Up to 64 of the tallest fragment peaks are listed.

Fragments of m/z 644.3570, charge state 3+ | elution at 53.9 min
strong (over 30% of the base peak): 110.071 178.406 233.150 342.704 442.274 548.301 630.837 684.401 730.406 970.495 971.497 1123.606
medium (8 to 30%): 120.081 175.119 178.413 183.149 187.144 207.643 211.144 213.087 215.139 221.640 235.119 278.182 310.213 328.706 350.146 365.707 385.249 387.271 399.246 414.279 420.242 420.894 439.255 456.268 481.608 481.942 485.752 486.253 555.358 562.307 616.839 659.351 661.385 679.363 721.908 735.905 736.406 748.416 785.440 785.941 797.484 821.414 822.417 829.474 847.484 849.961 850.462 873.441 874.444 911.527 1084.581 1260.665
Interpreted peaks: b3(2+) = 342.70, b1 = 442.27, b8(2+) = 630.84, b3 = 684.40, y2 = 233.15, b7 = 1123.61, H immonium = 110.07, b5 = 911.53, b7(2+) = 562.31, b5(2+) = 456.27, internal PI-CO = 183.15, b2 = 555.36, b10(2+) iso1 = 736.41, b2(2+) = 278.18, internal PI = 211.14, b10(2+) = 735.91, b9(2+) = 679.36, internal PDH = 350.15, b4 = 797.48, b1(2+) = 221.64, b4(2+) = 399.25, y2-H2O = 215.14, b11(2+) iso1 = 785.94, a1 = 414.28, b11(2+) = 785.44, internal PIVE = 439.26, b8 = 1260.67, internal PIV = 310.21, b12(2+) = 849.96, internal PDHPIV = 659.35, internal HP = 235.12, internal PD = 213.09
Best hit: [TMTpro]-HLEINPDHPIVETL
Match confidence: 99%
Modified residues: a TMTpro tag on the N-terminus; Molecular formula: C81[13C]7H140N20[15N]2O26; Calculated mass: 1930.0485 Da; Intensity explained: 52%; Cleavages seen: 11 of 13; Protein match: Heat shock protein HSP 90-beta (HSP90AB1, P08238); Protein positions: 625-638; Species: Homo sapiens; Precursor neutral mass: 1930.049 Da; Specificity: one end was not made by the enzyme

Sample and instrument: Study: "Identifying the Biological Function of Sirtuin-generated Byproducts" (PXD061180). The analysed material came from Homo sapiens. Conditions of this sample: strain: HCT116; material: cell lysate; extract: soluble fraction after 48-58 °C heat gradient; multiplexed treatments: water control, O-acetyl-ADP-ribose, ADP-ribose, nicotinamide, NAD, AMP (1 mM each). The peptides come from proteins digested with trypsin. Spectra were acquired by HCD fragmentation; the instrument was Orbitrap Fusion Lumos.